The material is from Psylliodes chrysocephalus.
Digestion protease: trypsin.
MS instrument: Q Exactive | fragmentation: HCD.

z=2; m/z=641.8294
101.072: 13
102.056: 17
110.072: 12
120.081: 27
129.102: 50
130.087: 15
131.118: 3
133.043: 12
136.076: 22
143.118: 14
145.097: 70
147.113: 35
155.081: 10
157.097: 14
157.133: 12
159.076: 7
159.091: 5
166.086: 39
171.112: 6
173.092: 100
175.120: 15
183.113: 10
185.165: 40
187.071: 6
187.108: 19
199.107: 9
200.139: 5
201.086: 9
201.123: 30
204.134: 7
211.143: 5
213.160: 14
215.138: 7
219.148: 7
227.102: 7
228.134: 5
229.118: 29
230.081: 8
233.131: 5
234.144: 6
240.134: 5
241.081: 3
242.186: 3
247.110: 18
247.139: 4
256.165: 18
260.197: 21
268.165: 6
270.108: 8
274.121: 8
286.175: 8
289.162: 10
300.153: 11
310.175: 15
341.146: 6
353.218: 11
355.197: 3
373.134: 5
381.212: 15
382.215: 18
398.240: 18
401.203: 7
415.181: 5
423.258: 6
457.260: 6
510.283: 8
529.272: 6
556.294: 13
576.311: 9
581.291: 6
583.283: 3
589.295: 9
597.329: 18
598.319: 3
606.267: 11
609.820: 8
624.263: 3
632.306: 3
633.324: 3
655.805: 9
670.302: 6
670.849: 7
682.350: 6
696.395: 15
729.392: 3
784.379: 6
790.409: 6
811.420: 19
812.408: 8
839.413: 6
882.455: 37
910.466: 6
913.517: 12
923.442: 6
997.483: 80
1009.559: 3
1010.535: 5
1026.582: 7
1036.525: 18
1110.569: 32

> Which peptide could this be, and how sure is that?
TAIDADVSSLYK, very high

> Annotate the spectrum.
129.102 y1-H2O+, 130.087 y1-NH3+, 136.076 imm. Y, 145.097 a2+, 147.113 y1+, 155.081 b2-H2O+, 173.092 b2+, 268.165 b3-H2O+, 286.175 b3+, 300.153 int AID, 310.175 y2+, 401.203 b4+, 415.181 int IDAD, 423.258 y3+, 597.329 y5+, 633.324 precursor-NH3++, 696.395 y6+, 811.420 y7+, 882.455 y8+, 997.483 y9+, 1110.569 y10+